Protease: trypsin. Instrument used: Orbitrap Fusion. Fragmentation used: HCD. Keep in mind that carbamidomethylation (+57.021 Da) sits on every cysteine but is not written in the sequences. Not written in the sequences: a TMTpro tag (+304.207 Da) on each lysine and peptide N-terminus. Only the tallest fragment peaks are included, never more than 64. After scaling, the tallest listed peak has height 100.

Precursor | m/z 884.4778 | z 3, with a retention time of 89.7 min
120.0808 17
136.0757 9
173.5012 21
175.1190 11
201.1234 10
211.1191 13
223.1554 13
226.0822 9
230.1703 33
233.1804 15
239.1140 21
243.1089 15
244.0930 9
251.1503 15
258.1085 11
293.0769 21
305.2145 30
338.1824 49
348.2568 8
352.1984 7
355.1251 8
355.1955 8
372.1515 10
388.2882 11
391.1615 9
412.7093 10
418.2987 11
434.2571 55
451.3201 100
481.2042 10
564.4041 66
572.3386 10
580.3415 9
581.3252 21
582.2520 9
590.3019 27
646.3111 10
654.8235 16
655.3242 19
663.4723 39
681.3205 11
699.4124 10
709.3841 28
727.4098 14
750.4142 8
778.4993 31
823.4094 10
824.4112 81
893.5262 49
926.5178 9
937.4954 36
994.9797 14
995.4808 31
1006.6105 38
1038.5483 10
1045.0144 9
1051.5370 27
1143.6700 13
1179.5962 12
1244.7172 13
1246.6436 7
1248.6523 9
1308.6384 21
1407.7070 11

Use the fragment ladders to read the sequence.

Precursor m/z 884.4778 at 3+ works out to 2650.412 Da neutral mass.

y series, read from the C-terminus, starting from water plus a proton (19.018):
y1 451.3201: +432.3023 = K(+304.21)
y2 564.4041: +113.0840 = L/I
y3 663.4723: +99.0682 = V
y4 778.4993: +115.0270 = D
y5 893.5262: +115.0269 = D
y6 1006.6105: +113.0843 = L/I
y7 1143.6700: +137.0595 = H
y8 1244.7172: +101.0472 = T
What is left from the last y ion to MH+: 1406.70 = residues left unassigned

b-ion series, N-terminus onward, starting at 1.007 (a proton):
b1 434.2571: +433.2498 = E with the terminal +304.21
b2 581.3252: +147.0681 = F
b3 709.3841: +128.0589 = Q
b4 824.4112: +115.0271 = D
b5 937.4954: +113.0842 = L/I
b6 1051.5370: +114.0416 = N
b7 1179.5962: +128.0592 = Q
b8 1308.6384: +129.0422 = E
b9 1407.7070: +99.0686 = V

The match is EFQDLNQEVTHLDDVLK (calculated mass 2650.410 Da). The masses do not tell L from I, so that choice is not read from the ladders.

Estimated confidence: 99%
Peak labels: 120.0808: immonium F | 201.1234: internal VT | 211.1191: internal TH-CO | 223.1554: internal HL-CO | 239.1140: internal TH | 243.1089: internal NQ | 244.0930: internal QD | 251.1503: internal HL | 258.1085: internal QE | 305.2145: cleaved tag | 338.1824: internal VTH | 352.1984: internal THL | 372.1515: internal NQE | 391.1615: internal FQD | 434.2571: b1 | 451.3201: y1 | 481.2042: internal HLDD | 564.4041: y2 | 572.3386: y7++ | 581.3252: b2 | 663.4723: y3 | 709.3841: b3 | 778.4993: y4 | 823.4094: b11++ | 824.4112: b4 | 893.5262: y5 | 937.4954: b5 | 994.9797: b14++ | 995.4808: b14++ iso1 | 1006.6105: y6 | 1051.5370: b6 | 1143.6700: y7 | 1179.5962: b7 | 1244.7172: y8 | 1308.6384: b8 | 1407.7070: b9